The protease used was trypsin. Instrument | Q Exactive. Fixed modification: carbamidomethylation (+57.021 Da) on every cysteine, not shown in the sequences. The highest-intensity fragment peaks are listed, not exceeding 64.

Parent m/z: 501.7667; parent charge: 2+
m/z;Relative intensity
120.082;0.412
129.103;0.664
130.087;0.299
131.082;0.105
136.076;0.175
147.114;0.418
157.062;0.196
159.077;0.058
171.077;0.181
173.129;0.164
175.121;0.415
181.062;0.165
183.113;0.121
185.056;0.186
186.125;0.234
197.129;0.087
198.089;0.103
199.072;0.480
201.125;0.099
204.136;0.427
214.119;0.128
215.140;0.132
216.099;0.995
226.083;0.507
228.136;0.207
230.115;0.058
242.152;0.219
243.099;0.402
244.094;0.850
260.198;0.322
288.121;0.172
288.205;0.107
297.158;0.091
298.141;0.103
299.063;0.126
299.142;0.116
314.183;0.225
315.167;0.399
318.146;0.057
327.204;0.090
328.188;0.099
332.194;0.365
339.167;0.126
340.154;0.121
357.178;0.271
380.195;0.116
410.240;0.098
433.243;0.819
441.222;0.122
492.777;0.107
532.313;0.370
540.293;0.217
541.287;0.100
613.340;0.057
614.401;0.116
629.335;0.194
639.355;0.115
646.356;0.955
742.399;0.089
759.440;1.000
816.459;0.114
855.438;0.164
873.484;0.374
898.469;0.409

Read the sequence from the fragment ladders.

The 2+ precursor ion, m/z 501.7667, has neutral mass 1001.519 Da.

Reading the y ions from the C-terminus, with water plus a proton (19.018) as the start:
y1 147.114: +128.096 = K
y2 204.136: +57.022 = G
y3 332.194: +128.058 = Q
y4 433.243: +101.049 = T
y5 532.313: +99.070 = V
y6 646.356: +114.043 = N
y7 759.440: +113.084 = L/I
Last y ion to whole peptide (MH+): 243.09 = possibly D + Q, or E + N, or G + W

b-ion ladder, read starting at the N-terminus, from a single proton (1.007):
b2 244.094: +243.087 = possibly D + Q, or E + N, or G + W
b3 357.178: +113.084 = L/I

What the steps support is [243.087]LNVTQGK; they leave the rest open. Any L could be I.

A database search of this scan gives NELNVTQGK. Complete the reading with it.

NE weighs 243.086, for the gap of 243.087.
Total: 1001.514 Da calculated, 1001.519 Da from the precursor.

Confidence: highly likely
Matched peaks: y1-H2O (129.10); y1-NH3 (130.09); y1 (147.11); int VT-CO (173.13); int VT-H2O (183.11); y2-H2O (186.13); int VT (201.13); y2 (204.14); int NV (214.12); a2 (216.10); b2-H2O (226.08); int LN (228.14); int TQ (230.12); b2 (244.09); y3-H2O (314.18); y3-NH3 (315.17); int LNV (327.20); y3 (332.19); b3-H2O (339.17); b3-NH3 (340.15); b3 (357.18); y4 (433.24); y5 (532.31); y6-NH3 (629.34); y6 (646.36); y7 (759.44)